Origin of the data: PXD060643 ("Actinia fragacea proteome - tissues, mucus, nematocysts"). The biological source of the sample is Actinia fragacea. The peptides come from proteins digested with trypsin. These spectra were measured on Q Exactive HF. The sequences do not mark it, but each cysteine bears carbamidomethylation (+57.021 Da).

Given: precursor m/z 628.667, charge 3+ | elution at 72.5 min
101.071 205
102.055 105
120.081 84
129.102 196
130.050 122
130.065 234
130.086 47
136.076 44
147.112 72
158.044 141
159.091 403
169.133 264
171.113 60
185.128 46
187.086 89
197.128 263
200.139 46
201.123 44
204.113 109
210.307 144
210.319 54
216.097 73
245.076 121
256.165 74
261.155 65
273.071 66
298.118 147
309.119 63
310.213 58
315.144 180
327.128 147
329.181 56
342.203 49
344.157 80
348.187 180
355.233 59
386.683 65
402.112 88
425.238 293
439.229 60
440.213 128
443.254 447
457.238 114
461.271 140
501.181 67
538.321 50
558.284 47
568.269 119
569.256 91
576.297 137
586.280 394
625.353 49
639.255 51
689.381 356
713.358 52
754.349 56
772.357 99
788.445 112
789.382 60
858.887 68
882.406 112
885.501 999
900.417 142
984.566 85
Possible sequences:
1) QSQLEWQVPVIDISNK 0.99
Modifications: none
Calculated mass: 1882.9789 Da
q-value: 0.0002
Protein match: Coatomer subunit delta (LOC116287257, A0A6P8H2C2)
Measured neutral mass: 1882.979 Da
Order not shown by the fragments: Q1-S2
Ion assignments: 101.071 (a1+) | 102.055 (imm E) | 129.102 (y1-H2O+) | 130.086 (y1-NH3+) | 147.112 (y1+) | 159.091 (imm W) | 169.133 (int(VP-CO)) | 197.128 (int(VP)) | 201.123 (int(IS)) | 216.097 (b2+) | 261.155 (y2+) | 310.213 (int(PVI)) | 315.144 (int(WQ)) | 327.128 (b3-NH3+) | 329.181 (int(SQL)) | 342.203 (int(IDI)) | 344.157 (b3+) | 348.187 (y3+) | 425.238 (int(PVID)) | 439.229 (b4-H2O+) | 440.213 (b4-NH3+) | 443.254 (y8++) | 457.238 (b4+) | 461.271 (y4+) | 538.321 (int(PVIDI)) | 558.284 (y5-H2O+) | 568.269 (b5-H2O+) | 569.256 (b5-NH3+) | 576.297 (y5+) | 586.280 (b5+) | 625.353 (int(PVIDIS)) | 689.381 (y6+) | 754.349 (b6-H2O+) | 772.357 (b6+) | 788.445 (y7+) | 882.406 (b7-H2O+) | 885.501 (y8+) | 900.417 (b7+) | 984.566 (y9+)